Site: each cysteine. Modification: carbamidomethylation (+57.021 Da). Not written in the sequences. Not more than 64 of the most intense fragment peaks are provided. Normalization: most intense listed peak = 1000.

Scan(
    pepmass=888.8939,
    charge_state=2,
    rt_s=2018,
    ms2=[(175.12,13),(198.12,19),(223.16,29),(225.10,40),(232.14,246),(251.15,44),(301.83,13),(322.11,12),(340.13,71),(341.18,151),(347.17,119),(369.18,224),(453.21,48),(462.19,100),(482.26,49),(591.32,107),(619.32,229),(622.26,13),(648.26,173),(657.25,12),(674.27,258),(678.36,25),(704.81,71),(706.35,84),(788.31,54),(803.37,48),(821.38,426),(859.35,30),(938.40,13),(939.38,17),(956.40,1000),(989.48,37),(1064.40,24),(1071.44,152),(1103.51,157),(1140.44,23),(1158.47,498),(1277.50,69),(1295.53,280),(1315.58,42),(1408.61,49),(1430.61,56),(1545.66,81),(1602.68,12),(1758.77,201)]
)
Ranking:
  [Gln->pyro-Glu]-QSAVLHSDPANPDDDGR (confidence 99%)
Formula: C72H109N23O30; Calculated monoisotopic mass: 1775.7711 Da; Precursor mass error: +1.2 ppm; Explained intensity: 93%; Backbone bonds with an ion: 12 of 16; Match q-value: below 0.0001; From protein: pyridoxal 5'-phosphate synthase (SMACR_00947, A0A8S8ZPP2); Residues: 210-226; Protein's organism: Sordaria macrospora; Observed mass: 1775.773 Da; Stretches of unproven order: Q1-V4, P12-D13
Ion assignments: y9 at 956.40, y11 at 1158.47, b8 at 821.38, y12 at 1295.53, y6 at 674.27, y2 at 232.14, b6 at 619.32, b4 at 369.18, y12++ at 648.26, b11 at 1103.51, y10 at 1071.44, a4 at 341.18, y3 at 347.17, a6 at 591.32, y4 at 462.19, b7 at 706.35, b15 at 1545.66, HSD internal at 340.13, y13++ at 704.81, b14 at 1430.61, y7 at 788.31, b5 at 482.26, y13 at 1408.61, b8-H2O at 803.37, LHSD internal at 453.21, LH internal at 251.15, b13 at 1315.58, HS internal at 225.10, b10 at 989.48, y8 at 859.35, LH-CO internal at 223.16, a7 at 678.36, y9-NH3 at 939.38, y9-H2O at 938.40, y1 at 175.12, HSD-H2O internal at 322.11, y6-NH3 at 657.25

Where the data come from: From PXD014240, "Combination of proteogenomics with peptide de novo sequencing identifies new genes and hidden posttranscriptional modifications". Organism(s): Sordaria macrospora. Digestion protease: trypsin.